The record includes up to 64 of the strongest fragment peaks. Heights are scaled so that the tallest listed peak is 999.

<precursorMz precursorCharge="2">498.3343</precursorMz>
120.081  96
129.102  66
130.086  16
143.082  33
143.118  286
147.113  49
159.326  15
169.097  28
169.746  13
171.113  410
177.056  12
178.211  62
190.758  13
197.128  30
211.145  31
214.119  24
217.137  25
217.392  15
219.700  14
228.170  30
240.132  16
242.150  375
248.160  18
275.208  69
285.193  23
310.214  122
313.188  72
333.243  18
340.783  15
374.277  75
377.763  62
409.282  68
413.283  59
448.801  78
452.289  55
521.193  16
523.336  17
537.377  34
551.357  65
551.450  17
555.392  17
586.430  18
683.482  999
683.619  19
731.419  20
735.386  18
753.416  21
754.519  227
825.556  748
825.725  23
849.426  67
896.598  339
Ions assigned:
mz,ion
147.113,y1+ +K
275.208,y2+ +K
374.277,y3+ +V
586.430,y5+ +LV
683.482,y6+ +P
754.519,y7+ +A
377.763,y7++
825.556,y8+ +A
413.283,y8++
896.598,y9+ +A
448.801,y9++
171.113,b2+ +VA
242.150,b3+ +A
313.188,b4+ +A
129.102,y1-H2O+
130.086,y1-NH3+
143.118,a2+
285.193,a4+
143.082,internal AA
169.097,internal AP
211.145,internal PL
214.119,internal AAA
228.170,internal VK
310.214,internal PLV
409.282,internal PLVV
537.377,internal PLVVK
ID: VAAAPLVVKK
Match probability: 99%
Mods: none
Elemental formula: C47H86N12O11
Mass error: +0.1 ppm
Bonds covered: 8 of 9
Order taken from the database: L6-V7

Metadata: Organisms in this study: Spodoptera frugiperda and Trichoplusia ni. Recorded for this sample: strain: High Five; material: cells; extract: tryptic peptides, high pH reversed-phase prefractionated; method: MaxQuant Andromeda peak list, HCD FTMS. Proteolysis: trypsin. Where isotope peaks gave a fragment's charge, it was converted to its singly charged m/z.